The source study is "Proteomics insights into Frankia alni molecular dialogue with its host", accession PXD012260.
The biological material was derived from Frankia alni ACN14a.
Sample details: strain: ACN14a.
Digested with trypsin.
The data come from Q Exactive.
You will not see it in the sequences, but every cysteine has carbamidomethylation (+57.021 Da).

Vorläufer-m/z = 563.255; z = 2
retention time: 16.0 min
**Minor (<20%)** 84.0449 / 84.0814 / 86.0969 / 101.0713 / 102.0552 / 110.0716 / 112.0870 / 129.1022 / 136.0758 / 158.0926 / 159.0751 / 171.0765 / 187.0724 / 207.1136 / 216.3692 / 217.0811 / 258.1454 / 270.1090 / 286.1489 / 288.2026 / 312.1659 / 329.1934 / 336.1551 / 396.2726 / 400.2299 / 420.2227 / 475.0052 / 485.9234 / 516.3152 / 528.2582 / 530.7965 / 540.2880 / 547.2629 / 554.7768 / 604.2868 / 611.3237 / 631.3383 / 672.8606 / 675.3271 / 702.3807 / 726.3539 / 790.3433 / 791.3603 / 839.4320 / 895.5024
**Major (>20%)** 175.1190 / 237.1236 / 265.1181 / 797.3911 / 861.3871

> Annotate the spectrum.
112.0870: R-NH3 immonium | 136.0758: Y immonium | 158.0926: y1-NH3 | 175.1190: y1 | 187.0724: internal AD | 237.1236: a2 | 265.1181: b2 | 312.1659: y3-NH3 | 329.1934: y3 | 336.1551: b3 | 400.2299: y4 | 540.2880: y6-CH4SO | 547.2629: y5 | 604.2868: y6 | 611.3237: y7-CH4SO | 675.3271: y7 | 726.3539: y8-CH4SO | 790.3433: y8 | 797.3911: y9-CH4SO | 861.3871: y9

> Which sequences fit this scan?
TYADAGM(ox)APGR
Confidence: firm
Looks chimeric with: ASEHADVEIR (2+, m/z 563.78): 159.0751: b2 | 288.2026: y2 | 516.3152: y4 | 631.3383: y5 | 702.3807: y6 | 839.4320: y7